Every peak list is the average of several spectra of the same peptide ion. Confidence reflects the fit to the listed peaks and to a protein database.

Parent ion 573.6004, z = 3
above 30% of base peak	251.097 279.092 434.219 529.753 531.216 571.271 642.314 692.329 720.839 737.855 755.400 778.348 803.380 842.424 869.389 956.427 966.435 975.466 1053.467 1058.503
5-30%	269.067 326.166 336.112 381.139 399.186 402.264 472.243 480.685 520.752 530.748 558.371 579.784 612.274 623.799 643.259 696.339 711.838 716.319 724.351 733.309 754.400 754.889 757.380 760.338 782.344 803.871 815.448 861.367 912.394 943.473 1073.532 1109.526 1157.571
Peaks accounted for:
251.097  a2+
279.092  b2+
326.166  int. PEV
336.112  b3+
434.219  y4+
472.243  y9++
520.752  y10-H2O++
529.753  y10++
571.271  y5+
642.314  y6+
643.259  b6-H2O+
692.329  y13++
711.838  y14-H2O++
720.839  y14++
755.400  y7+
778.348  y15++
842.424  y8+
943.473  y9+
1058.503  y10+
1157.571  y11+
Proposed sequence: YDGPEVN[Deamidated]TSLAHSEAK
Confidence: 0.99
Modifications: deamidation on N7 | Monoisotopic mass: 1717.7795 Da | Bond coverage: 11 of 15 | Residues whose order the peaks leave open: P4-E5, S13-K16

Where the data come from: Material from Zea mays was analysed. Fragmentation type: CID.